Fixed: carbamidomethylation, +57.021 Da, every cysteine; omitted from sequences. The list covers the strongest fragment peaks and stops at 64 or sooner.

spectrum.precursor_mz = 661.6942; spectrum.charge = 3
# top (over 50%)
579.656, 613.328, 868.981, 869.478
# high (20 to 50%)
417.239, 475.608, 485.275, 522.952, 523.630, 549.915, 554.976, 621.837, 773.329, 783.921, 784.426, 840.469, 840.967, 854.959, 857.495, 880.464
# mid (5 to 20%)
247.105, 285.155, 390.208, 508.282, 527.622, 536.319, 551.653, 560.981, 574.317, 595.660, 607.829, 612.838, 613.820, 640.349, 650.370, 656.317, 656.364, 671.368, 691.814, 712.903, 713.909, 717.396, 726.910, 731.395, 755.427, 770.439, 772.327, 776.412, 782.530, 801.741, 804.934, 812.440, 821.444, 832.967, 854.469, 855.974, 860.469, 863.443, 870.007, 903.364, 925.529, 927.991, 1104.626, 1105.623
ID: KFFLNETPKHPLNLGLD (confidence 0.99)
Molecular formula: C93H143N23O25
Theoretical neutral mass: 1982.0625 Da
Mass error: -0.9 ppm
Bond coverage: 13 of 16
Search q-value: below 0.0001
Precursor neutral mass: 1982.061 Da
Labelled peaks: 417.24 y4, 854.47 y15++, 927.99 y16++ +F, 536.32 b4, 650.37 b5 +N, 390.21 b6++ +E, 880.46 b7 +T, 1105.62 b9 +PK, 621.84 b10++ +H, 726.91 b12++ +PL, 783.92 b13++ +N, 840.47 b14++ +L, 868.98 b15++ +G, 925.53 b16++ +L, 860.47 y8-H2O, 863.44 b7-NH3, 612.84 b10-H2O++, 613.33 b10-NH3++, 285.16 internal-NLG, 784.43 b13++ 13C, 840.97 b14++ 13C, 869.48 b15++ 13C

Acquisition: Sampled organism(s): Adineta vaga. The digest was prepared with trypsin. Acquisition was done on timsTOF Pro.